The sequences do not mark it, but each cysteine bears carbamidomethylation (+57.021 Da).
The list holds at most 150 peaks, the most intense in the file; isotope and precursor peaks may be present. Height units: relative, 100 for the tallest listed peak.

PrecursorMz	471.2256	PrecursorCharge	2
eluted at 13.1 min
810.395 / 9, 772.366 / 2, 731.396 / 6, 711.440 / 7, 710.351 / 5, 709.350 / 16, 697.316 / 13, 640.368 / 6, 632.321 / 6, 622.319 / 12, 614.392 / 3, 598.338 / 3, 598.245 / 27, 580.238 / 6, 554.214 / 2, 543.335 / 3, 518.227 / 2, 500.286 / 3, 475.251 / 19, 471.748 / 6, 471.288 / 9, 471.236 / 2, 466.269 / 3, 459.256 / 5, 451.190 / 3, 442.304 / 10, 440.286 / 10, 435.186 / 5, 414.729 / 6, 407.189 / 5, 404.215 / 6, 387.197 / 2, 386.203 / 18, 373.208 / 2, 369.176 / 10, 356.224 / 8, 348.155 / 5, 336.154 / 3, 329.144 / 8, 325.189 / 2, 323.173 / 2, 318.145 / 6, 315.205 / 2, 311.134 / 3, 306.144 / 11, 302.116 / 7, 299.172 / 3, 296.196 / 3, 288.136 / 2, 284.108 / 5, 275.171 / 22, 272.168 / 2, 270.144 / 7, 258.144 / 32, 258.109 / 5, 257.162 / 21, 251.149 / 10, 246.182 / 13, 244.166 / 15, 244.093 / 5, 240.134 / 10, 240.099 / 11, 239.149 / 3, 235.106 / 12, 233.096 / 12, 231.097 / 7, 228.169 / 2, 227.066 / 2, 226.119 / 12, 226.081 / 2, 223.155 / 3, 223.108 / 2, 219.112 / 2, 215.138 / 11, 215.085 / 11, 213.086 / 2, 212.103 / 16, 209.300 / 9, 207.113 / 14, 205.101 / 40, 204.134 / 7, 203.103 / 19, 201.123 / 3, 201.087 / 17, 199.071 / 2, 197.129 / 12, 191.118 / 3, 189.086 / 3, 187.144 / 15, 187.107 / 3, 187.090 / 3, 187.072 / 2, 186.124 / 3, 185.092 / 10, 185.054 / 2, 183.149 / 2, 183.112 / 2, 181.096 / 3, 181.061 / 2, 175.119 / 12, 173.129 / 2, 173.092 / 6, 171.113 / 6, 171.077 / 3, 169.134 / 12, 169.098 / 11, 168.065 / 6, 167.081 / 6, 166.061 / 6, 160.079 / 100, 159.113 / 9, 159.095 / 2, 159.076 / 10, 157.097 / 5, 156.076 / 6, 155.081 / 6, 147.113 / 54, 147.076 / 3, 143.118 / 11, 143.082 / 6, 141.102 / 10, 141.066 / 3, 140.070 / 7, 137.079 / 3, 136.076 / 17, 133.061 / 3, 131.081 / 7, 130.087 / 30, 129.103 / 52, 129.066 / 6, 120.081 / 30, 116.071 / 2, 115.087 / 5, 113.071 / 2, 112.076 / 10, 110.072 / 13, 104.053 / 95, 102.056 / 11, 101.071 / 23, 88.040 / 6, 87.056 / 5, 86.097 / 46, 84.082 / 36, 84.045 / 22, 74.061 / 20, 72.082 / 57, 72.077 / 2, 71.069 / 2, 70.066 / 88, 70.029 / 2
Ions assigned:
74.06  Imm-T
84.05  Imm-E-18
84.08  Imm-K-17
101.07  Imm-Q
102.06  Imm-E
104.05  Imm-M
120.08  Imm-F
129.10  y1-18
130.09  y1-17
147.11  y1
205.10  a2
215.09  b2-18
233.10  b2
257.16  y2-18
258.14  y2-17
275.17  y2
288.14  int. SFA-18
302.12  b3-18
306.14  int. SFA
311.13  int. AEQ-18
318.15  int. TSF-18
329.14  int. AEQ
336.15  int. TSF
348.16  int. FAE
386.20  y3-18
404.22  y3
435.19  int. SFAE
475.25  y4
622.32  y5
709.35  y6
710.35  y6 13C
810.40  y7
Candidate: MTSFAEQK, probability 99%
Mods: none
Formula: C40H64N10O14S
Calculated mass: 940.4324 Da
Precursor error: +4.5 ppm
Intensity explained: 39%
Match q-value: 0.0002
From protein: Calmodulin regulated spectrin associated protein family member 2 (CAMSAP2, A0ABI7W5K7)
Residues: 699-706
Taxon: Felis catus
Residues whose order the peaks leave open: none

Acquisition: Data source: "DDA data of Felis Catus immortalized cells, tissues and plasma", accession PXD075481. Organism of origin: Felis catus. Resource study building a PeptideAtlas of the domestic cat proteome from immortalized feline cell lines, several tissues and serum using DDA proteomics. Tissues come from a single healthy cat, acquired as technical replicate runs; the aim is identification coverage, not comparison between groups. The sample: material: brain tissue; health: healthy. The proteins underwent trypsin digestion. Fragmentation was carried out by HCD, with Q Exactive HF as the instrument.